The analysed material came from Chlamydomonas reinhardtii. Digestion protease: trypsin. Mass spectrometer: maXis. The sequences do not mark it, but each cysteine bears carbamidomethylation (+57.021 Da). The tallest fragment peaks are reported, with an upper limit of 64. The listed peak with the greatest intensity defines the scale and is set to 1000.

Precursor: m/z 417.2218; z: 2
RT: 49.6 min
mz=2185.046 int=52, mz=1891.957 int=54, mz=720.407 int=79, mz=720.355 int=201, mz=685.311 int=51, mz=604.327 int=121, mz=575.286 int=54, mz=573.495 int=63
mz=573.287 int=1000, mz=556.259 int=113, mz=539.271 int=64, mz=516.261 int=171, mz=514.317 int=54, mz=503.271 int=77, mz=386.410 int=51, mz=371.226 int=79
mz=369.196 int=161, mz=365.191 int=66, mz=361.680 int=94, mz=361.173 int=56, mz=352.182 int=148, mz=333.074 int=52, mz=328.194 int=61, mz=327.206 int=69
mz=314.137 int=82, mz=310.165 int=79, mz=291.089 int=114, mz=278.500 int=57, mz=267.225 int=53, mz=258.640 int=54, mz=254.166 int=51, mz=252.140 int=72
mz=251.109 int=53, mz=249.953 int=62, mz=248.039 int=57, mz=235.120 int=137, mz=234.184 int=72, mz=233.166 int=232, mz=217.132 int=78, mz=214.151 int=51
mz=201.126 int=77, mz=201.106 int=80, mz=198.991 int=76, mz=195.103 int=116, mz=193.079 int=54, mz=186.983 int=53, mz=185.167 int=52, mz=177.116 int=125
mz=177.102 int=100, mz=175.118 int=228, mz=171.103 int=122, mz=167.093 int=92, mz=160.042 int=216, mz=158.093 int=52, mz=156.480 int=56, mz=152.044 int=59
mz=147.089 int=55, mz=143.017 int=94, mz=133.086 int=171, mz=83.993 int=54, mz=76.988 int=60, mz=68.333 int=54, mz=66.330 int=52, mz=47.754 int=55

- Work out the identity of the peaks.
  175.118 = y1; 369.196 = y3; 516.261 = y4; 258.640 = y4++; 573.287 = y5; 720.355 = y6; 158.093 = y1-NH3; 556.259 = y5-NH3; 233.166 = a2

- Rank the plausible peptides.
  LFGFGHR
Conf.: secure